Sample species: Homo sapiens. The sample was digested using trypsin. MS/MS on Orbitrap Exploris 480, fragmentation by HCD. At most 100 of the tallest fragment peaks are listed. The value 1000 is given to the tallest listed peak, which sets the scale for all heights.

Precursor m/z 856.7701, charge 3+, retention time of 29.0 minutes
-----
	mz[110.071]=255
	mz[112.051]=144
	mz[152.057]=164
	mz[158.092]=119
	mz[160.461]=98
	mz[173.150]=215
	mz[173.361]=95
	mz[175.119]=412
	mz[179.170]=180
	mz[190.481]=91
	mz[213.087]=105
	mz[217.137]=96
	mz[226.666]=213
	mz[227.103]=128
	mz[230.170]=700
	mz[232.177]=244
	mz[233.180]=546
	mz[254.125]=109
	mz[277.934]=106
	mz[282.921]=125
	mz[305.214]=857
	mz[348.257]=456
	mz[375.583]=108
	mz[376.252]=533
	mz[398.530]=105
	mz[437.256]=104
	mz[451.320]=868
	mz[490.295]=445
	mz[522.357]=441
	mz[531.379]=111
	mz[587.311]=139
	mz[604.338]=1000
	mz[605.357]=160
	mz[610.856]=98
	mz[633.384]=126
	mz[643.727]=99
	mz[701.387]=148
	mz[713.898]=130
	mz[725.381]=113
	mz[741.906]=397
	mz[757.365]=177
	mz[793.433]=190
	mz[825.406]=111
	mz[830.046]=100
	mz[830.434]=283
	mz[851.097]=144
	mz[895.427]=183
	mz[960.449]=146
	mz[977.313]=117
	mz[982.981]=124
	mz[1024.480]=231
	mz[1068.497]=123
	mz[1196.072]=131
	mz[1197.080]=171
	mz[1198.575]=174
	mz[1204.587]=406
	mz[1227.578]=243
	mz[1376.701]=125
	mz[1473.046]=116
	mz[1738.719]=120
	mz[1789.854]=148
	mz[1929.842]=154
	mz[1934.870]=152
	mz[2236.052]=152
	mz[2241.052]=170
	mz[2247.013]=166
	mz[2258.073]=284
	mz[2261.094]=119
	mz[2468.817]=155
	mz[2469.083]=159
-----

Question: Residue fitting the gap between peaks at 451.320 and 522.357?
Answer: The step is 71.037; alanine (A) has residue mass 71.037 and matches it.

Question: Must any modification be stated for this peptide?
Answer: Yes, the peptide carries a TMTpro tag on the N-terminus and a TMTpro tag on K17.

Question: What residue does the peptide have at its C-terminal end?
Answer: Lysine (K)

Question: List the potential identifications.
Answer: [TMTpro]-ANNPEQNRLSECEEQAK[TMTpro]
Probability: 99%

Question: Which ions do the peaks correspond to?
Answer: b3 (604.338), y1 (451.320), whole tag (305.214), b1 (376.252), a1 (348.257), b2 (490.295), y2 (522.357), b5 (830.434), y8 (1227.578), b13++ (895.427), b13 (1789.854), b4 (701.387), precursor-NH3+++ (851.097), b3-NH3 (587.311), y3-NH3 (633.384), y14++ (982.981)

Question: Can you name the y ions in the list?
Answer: y1, y2, y8 and y14.